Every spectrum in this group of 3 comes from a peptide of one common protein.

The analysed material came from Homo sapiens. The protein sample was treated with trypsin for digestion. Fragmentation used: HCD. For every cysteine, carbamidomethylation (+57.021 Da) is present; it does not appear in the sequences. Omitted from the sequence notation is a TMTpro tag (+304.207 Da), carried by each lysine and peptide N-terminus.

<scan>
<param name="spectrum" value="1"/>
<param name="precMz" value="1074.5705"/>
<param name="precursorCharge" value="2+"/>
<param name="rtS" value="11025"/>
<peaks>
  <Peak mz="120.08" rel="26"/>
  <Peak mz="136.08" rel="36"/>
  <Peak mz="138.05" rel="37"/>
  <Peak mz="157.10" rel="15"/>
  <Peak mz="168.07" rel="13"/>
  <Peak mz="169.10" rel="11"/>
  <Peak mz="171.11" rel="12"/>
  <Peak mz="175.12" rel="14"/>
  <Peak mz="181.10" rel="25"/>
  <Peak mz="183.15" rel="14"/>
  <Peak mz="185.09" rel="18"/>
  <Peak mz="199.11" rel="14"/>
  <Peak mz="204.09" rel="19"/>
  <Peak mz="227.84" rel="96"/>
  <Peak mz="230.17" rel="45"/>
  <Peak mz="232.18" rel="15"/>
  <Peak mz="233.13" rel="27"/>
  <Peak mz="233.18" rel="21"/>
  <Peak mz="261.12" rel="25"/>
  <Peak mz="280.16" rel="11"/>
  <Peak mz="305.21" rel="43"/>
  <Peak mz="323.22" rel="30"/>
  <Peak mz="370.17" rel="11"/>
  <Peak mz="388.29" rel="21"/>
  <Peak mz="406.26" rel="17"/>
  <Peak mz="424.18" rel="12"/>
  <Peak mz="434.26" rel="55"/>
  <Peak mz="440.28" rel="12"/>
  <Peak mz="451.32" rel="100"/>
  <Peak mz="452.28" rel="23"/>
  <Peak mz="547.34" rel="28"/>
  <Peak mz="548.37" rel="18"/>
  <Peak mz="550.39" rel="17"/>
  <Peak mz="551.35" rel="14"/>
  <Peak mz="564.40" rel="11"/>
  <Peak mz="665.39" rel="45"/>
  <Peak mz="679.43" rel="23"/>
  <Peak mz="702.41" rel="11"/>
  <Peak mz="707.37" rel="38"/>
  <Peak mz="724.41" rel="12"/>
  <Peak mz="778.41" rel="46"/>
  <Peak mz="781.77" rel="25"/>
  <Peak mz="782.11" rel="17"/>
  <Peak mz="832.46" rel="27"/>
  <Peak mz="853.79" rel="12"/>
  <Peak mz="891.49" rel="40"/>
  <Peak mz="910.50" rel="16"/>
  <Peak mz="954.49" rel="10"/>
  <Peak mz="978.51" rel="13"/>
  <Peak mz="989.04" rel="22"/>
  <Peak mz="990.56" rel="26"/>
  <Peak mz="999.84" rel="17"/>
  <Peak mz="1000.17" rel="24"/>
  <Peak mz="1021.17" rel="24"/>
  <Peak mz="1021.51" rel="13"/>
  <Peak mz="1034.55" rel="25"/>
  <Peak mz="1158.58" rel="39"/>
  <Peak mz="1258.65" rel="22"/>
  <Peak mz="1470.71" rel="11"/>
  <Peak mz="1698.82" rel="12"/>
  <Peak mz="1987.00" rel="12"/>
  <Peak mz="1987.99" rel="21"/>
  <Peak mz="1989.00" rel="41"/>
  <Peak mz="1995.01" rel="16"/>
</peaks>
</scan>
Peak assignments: 451.32: y1 +K, 550.39: y2 +V, 679.43: y3 +E, 954.49: y5 +CD, 1158.58: y7 +GF, 434.26: b1 +E, 547.34: b2 +I, 707.37: b3 +C, 778.41: b4 +A, 891.49: b5 +L, 990.56: b6 +V, 406.26: a1, 120.08: immonium F, 305.21: cleaved tag
Putative peptide: EICALVGFCDEVK, 99%

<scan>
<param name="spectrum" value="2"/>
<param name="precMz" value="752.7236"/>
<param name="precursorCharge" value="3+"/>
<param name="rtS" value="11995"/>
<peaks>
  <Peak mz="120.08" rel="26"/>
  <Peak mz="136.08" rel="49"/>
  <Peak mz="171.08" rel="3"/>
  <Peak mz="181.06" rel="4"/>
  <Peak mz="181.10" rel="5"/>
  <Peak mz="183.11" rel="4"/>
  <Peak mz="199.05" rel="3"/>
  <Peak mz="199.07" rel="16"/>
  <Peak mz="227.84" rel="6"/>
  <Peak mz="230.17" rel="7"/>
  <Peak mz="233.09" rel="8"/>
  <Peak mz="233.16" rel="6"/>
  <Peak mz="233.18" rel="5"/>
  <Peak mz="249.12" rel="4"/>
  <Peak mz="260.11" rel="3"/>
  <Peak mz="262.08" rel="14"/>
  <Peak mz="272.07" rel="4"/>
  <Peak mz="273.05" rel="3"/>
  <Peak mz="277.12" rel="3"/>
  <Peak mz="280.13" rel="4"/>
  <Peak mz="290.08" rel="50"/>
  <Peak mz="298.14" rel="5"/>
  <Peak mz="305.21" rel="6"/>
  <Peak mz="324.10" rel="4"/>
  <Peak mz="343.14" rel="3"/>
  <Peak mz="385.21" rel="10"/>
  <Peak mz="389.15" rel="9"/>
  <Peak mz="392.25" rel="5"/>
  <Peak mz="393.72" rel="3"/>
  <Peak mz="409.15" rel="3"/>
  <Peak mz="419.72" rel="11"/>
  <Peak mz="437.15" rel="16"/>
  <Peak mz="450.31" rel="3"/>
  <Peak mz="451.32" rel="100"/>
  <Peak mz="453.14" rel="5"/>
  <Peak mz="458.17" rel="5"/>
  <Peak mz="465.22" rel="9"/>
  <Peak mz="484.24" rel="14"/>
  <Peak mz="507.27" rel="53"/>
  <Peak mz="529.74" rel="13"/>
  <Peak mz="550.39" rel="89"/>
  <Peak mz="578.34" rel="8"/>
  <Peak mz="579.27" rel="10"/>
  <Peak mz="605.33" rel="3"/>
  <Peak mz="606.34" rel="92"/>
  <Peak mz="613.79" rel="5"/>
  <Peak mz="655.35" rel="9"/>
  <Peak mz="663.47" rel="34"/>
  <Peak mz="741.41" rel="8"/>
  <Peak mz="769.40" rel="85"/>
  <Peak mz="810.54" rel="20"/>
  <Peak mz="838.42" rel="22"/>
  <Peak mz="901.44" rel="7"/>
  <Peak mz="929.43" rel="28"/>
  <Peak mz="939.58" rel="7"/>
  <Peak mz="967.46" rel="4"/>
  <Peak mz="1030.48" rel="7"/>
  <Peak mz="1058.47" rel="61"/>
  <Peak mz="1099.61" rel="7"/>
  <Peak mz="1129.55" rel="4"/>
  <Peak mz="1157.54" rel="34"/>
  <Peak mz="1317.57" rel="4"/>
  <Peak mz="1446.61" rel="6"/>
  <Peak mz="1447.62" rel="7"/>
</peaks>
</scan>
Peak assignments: 451.32: y1 +K, 550.39: y2 +V, 663.47: y3 +L, 810.54: y4 +F, 939.58: y5 +E, 1099.61: y6 +C, 392.25: b1 +S, 507.27: b2 +D, 606.34: b3 +V, 769.40: b4 +Y, 929.43: b5 +C, 1058.47: b6 +E, 1157.54: b7 +V, 1317.57: b8 +C, 1446.61: b9 +E, 578.34: a3, 741.41: a4, 901.44: a5, 1030.48: a6, 1129.55: a7, 249.12: int. EF-CO, 260.11: int. VC, 262.08: int. CE-CO, 272.07: int. CE-H2O, 277.12: int. EF, 290.08: int. CE, 324.10: int. YC, 389.15: int. CEV, 437.15: int. CEF, 453.14: int. YCE, 120.08: immonium F, 136.08: immonium Y, 305.21: cleaved tag, 1447.62: b9 isotope
Putative peptide: SDVYCEVCEFLVK, 99%

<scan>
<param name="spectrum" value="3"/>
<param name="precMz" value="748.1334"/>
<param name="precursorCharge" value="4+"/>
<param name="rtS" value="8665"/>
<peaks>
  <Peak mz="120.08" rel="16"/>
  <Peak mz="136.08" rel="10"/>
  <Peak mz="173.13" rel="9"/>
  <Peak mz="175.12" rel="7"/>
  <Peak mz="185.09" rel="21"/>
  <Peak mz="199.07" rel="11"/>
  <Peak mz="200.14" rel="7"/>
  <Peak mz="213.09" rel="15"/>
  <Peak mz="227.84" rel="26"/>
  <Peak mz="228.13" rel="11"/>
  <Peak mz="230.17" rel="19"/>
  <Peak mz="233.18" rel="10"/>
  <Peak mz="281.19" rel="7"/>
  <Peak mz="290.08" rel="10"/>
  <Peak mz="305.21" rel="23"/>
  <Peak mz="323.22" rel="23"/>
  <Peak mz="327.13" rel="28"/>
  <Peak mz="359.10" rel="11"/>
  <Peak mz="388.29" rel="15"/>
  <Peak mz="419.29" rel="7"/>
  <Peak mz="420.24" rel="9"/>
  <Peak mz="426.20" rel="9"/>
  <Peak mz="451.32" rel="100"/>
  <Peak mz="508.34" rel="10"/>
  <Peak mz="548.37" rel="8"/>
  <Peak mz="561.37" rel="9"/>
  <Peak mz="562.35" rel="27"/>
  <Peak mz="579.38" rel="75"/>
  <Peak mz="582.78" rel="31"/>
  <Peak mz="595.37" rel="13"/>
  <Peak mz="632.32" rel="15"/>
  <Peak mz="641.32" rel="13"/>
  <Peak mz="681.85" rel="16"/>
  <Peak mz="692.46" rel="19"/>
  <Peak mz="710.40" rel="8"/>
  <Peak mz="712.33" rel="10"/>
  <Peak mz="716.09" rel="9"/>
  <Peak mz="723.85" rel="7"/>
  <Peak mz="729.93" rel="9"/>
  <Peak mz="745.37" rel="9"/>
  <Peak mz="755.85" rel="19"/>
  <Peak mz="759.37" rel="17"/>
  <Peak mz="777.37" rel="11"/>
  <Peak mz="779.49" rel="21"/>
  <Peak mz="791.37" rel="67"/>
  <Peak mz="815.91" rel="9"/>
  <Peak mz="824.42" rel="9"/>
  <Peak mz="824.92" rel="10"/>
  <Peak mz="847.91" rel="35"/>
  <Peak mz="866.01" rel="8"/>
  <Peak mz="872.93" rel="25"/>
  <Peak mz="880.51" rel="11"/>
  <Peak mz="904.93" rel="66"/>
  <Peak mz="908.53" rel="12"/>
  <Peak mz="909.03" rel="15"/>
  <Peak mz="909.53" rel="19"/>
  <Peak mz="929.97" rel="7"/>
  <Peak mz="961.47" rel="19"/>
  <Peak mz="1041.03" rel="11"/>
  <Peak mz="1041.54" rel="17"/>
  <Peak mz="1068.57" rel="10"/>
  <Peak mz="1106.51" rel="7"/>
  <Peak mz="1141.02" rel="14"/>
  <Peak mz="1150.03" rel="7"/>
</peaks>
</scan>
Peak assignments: 451.32: y1 +K, 579.38: y2 +Q, 692.46: y3 +L, 779.49: y4 +S, 908.53: y5 +E, 1068.57: y6 +C, 582.78: b8++, 632.32: b9++ +V, 712.33: b10++ +C, 755.85: b11++ +S, 791.37: b12++ +A, 847.91: b13++ +L, 904.93: b14++ +N, 961.47: b15++ +L, 561.37: y2-H2O, 562.35: y2-NH3, 1141.02: b18-NH3++, 200.14: int. LN-CO, 228.13: int. LN, 290.08: int. CE, 305.21: cleaved tag
Putative peptide: GEM(+15.99)SRPGEVCSALNLCESLQK, 99%

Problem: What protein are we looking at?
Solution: Prosaposin (PSAP, P07602).

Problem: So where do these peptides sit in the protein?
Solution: GEMSRPGEVCSALNLCESLQK (123-143), EICALVGFCDEVK (263-275), SDVYCEVCEFLVK (311-323).

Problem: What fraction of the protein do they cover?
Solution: 47 of its 524 residues (9%).